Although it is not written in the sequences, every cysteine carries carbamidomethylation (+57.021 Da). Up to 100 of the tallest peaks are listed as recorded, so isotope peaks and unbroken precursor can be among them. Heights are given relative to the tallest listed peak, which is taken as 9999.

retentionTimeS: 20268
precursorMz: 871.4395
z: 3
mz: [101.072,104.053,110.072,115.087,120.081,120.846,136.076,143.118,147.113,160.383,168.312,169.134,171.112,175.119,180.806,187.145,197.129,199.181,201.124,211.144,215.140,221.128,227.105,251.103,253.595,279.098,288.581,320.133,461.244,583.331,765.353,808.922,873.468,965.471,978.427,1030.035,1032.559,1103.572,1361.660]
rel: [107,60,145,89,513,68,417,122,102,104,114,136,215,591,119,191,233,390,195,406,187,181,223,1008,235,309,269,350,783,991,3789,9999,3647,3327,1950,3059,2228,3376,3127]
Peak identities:
- Imm-Q, 101.072
- Imm-F, 120.081
- Imm-Y, 136.076
- int(AV-CO), 143.118
- int(AV), 171.112
- y1, 175.119
- int(TI-CO), 187.145
- int(TI-H2O), 197.129
- int(SL), 201.124
- int(TI), 215.140
- a2, 251.103
- b2, 279.098
- y6, 765.353
- y14++, 808.922
- y8, 965.471
- y18++, 1030.035
- y19++, 1103.572
- y12, 1361.660
ID: DYQFTILDVRPALDSLSAVW(diox)DR - 0.35

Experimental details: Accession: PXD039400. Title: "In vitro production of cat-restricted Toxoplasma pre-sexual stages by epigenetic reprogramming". Species in the dataset: Homo sapiens and Toxoplasma gondii RH. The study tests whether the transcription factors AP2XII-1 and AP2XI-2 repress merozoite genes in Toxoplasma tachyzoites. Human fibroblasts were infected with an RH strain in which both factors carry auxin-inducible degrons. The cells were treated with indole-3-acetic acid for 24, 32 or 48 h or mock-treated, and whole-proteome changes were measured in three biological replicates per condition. Experimental condition: strain: RH AP2XII-1 mAID / AP2XI-2 mAID; material: infected human foreskin fibroblast cells; genotype: AP2XII-1 and AP2XI-2 conditional double knockdown (auxin-inducible degron); treatment: indole-3-acetic acid (AP2 depletion); time: 48 h; medium: DMEM with 10% fetal bovine serum. Digestion was done with trypsin. Tandem mass spectra were obtained on Q Exactive HF.